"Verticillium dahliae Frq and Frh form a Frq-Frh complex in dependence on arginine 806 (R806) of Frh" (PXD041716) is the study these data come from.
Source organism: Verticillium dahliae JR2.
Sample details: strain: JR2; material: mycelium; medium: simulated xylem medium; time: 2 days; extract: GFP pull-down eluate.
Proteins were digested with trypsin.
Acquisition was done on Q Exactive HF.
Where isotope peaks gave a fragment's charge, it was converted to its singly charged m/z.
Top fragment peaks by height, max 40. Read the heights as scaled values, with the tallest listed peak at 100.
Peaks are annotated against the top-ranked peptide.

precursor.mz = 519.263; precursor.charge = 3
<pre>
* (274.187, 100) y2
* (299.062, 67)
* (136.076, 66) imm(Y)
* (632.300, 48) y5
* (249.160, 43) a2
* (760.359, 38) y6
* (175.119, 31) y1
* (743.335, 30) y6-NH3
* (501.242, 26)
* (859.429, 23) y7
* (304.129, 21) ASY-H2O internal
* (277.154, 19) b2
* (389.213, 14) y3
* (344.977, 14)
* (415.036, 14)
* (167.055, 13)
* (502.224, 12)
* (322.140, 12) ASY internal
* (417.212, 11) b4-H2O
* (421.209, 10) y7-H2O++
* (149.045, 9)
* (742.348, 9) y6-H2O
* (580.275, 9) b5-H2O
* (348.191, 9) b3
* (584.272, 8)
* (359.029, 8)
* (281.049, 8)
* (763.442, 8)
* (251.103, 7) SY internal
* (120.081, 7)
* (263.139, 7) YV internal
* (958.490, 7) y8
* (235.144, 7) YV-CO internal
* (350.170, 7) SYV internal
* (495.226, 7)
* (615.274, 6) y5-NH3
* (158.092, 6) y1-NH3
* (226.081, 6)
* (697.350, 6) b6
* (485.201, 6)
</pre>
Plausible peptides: {"YIASYVVQNEDVR": "99%"}
Mods: none
Calculated monoisotopic mass: 1554.7678 Da
Bonds covered: 9 of 12
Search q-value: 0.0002
Neutral mass: 1554.767 Da
Order not fixed by the main ion series: Y1-I2, S4-Y5, N9-E10